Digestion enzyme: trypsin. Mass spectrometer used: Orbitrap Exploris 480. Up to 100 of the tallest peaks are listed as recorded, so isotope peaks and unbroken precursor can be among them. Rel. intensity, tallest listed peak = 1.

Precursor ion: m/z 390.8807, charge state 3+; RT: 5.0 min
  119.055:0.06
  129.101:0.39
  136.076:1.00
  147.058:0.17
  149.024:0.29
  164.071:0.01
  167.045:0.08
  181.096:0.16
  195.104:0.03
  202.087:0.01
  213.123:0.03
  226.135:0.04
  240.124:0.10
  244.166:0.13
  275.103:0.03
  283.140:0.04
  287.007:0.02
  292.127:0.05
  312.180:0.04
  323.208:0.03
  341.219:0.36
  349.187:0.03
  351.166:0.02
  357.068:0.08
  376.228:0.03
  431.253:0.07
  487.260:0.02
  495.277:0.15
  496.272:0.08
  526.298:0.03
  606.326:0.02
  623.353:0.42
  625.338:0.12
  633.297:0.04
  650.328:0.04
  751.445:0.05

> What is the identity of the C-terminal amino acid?
K = lysine.

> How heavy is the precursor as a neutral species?
That works out to 1169.620 Da: (m/z − 1.00728) × 3.

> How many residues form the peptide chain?
10 amino acid residues.

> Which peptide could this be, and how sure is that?
1. YQQKPGQPPK 0.99

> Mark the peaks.
- y1-H2O, 129.10
- immonium Y, 136.08
- y2, 244.17
- b2-NH3, 275.10
- int(PGQ), 283.14
- b2, 292.13
- y6++, 312.18
- y3-H2O, 323.21
- y3, 341.22
- y7++, 376.23
- y5, 526.30
- y6-NH3, 606.33
- y6, 623.35
- y7, 751.45